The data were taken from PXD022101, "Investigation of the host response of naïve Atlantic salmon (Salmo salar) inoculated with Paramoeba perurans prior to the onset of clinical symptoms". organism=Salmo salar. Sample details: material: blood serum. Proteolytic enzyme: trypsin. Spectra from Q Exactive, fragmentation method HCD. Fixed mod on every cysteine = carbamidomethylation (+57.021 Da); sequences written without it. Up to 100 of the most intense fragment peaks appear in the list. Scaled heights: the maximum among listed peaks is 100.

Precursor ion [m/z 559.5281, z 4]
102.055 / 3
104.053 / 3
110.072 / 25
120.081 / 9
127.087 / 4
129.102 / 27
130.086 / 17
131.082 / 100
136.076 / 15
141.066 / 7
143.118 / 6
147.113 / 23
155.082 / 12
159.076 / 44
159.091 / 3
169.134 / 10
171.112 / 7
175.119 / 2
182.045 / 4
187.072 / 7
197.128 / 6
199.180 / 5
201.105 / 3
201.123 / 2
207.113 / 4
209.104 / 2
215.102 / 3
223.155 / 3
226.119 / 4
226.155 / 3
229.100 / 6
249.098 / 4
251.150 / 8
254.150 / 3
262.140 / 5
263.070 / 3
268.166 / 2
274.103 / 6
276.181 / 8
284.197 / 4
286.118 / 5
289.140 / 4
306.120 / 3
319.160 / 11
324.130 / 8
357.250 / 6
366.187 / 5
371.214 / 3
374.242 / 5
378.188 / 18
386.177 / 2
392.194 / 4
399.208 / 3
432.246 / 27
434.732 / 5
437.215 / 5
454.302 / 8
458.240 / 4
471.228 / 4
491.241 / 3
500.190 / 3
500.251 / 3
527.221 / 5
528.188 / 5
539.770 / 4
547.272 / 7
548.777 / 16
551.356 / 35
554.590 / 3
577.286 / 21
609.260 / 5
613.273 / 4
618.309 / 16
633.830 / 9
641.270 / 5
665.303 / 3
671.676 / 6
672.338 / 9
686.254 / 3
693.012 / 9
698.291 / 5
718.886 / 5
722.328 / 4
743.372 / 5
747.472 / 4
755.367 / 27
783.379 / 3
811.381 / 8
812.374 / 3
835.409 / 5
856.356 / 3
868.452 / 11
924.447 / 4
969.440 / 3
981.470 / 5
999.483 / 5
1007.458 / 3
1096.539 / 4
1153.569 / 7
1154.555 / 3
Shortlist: {"SADM(ox)QHLGILGPMIHADIGDK": "99%"}
Mods: oxidation on M4 | Molecular formula: C95H155N27O31S2 | Theoretical neutral mass: 2234.0824 Da | Explained intensity: 69% | Bonds covered: 17 of 20 | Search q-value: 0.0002
Assignments:
  131.082 a2
  159.076 b2
  129.102 y1-H2O
  755.367 y7
  432.246 y4
  110.072 Imm-H
  147.113 y1
  577.286 y11²⁺
  378.188 y7²⁺
  130.086 y1-NH3
  618.309 y6
  548.777 y10²⁺
  155.082 internal GP
  868.452 y8
  319.160 y3
  633.830 y12²⁺
  693.012 y19³⁺
  324.130 internal HAD
  251.150 internal HL
  1153.569 y11
  171.112 internal LG
  187.072 internal AD
  547.272 y5
  141.066 b2-H2O
  143.118 internal LG-CO
  274.103 b3
  229.100 internal PM
  718.886 y14²⁺
  434.732 y8²⁺
  366.187 y10³⁺
  437.215 internal IHAD
  528.188 internal DM(ox)QH
  262.140 y2
  999.483 y9
  1096.539 y10
  127.087 internal GP-CO
  284.197 internal LGI
  539.770 y10-H2O²⁺
  201.105 internal PM-CO
  491.241 y9-H2O²⁺
  399.208 internal LGPM
  686.254 b6
  665.303 internal PMIHAD
  263.070 internal DM(ox)
  223.155 internal HL-CO
  969.440 b9
  500.251 y9²⁺
  856.356 b8
  104.053 Imm-M
  209.104 internal HA
  268.166 internal LGP